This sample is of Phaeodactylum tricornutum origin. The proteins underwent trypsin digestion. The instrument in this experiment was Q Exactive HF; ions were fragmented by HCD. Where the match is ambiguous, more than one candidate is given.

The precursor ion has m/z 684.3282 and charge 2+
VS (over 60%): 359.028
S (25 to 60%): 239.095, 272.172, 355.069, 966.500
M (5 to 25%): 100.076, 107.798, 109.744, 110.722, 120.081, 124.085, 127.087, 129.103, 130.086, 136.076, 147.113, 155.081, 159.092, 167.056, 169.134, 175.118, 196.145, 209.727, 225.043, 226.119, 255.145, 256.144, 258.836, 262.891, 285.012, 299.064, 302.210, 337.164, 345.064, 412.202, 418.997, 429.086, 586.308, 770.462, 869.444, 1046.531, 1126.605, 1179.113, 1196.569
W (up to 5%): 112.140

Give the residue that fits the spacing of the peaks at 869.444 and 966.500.
A difference of 97.056 is observed; it matches proline (P), residue mass 97.053.

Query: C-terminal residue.
Arginine, symbol R.

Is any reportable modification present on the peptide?
No reportable modification.

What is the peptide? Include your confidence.
ATDNPWPQWPR (prob. 99%)

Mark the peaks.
{"b2-H2O": 155.08, "W immonium": 159.09, "y1": 175.12, "y2-NH3": 255.15, "y2": 272.17, "y4": 586.31, "y6": 869.44, "y7": 966.50}

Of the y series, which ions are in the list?
y1, y2, y4, y6 and y7.